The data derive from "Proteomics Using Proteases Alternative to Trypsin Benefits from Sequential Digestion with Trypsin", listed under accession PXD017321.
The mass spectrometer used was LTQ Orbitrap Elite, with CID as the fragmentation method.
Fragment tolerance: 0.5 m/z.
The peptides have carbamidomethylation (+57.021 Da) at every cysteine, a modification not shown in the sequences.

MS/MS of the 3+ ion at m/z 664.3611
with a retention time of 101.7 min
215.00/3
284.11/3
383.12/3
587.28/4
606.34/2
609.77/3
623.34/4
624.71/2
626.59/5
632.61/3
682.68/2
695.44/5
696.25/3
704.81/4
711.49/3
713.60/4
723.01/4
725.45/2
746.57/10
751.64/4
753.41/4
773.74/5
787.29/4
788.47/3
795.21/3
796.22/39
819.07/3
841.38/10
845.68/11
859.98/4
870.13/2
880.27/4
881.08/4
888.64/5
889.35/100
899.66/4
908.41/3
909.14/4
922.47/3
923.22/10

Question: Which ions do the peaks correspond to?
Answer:
* 632.61 = y11^2
* 746.57 = y13^2
* 796.22 = y14^2
* 845.68 = y15^2
* 889.35 = y16^2
* 215.00 = b2
* 841.38 = b16^2
* 922.47 = b17^2
* 284.11 = b3-H2O

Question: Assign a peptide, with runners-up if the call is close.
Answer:
1) DVSVVDLTVKLAKPTNYE [near certain]

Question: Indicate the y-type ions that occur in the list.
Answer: y11, y13, y14, y15 and y16.